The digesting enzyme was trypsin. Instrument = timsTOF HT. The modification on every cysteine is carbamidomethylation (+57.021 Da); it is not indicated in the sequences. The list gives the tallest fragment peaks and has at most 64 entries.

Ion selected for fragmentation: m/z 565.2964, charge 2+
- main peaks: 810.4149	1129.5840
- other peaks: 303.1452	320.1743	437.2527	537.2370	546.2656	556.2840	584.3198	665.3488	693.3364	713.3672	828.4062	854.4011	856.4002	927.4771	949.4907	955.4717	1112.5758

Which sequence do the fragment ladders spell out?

Precursor at m/z 565.2964 and 2+, hence neutral mass 1128.578 Da.

Reading from the C-terminal end, the y series starts at water plus a proton (19.018):
y(n) 437.2527: +418.2349 = a gap, not read here
y(n) 584.3198: +147.0671 = F
y(n) 713.3672: +129.0474 = a gap consistent with E
y(n) 810.4149: +97.0477 = P
Whole peptide (MH+) minus the last y ion: 319.17 = a gap that fits R + Y (order open)

The b series is read from the N-terminus and starts from a proton (1.007):
b2 320.1743: +319.1670 = a gap that fits R + Y (order open)
b4 546.2656: +226.0913 = a gap that fits E + P (order open)
b5 693.3364: +147.0708 = F
b6 856.4002: +163.0638 = Y
b7 955.4717: +99.0715 = V
Gap between the last b ion and the whole peptide (MH+, less water): 156.10 = R

Result: <319.1670>P<129.0474>FYVR, incomplete where a mass is shown.

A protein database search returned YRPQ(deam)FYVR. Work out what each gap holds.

Gap 319.1670 -> YR (319.164)
Gap 129.0474 -> Q(deam) (129.043)
Whole peptide: calculated 1128.572 Da, measured 1128.578.

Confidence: 0.99
Peak annotations:
303.1452: b2-NH3
320.1743: b2
437.2527: y3
537.2370: PQ(deam)FY internal
546.2656: b4
556.2840: parent-H2O 2+
584.3198: y4
693.3364: b5
713.3672: y5
810.4149: y6
828.4062: a6
856.4002: b6
927.4771: a7
949.4907: y7-NH3
955.4717: b7
1129.5840: parent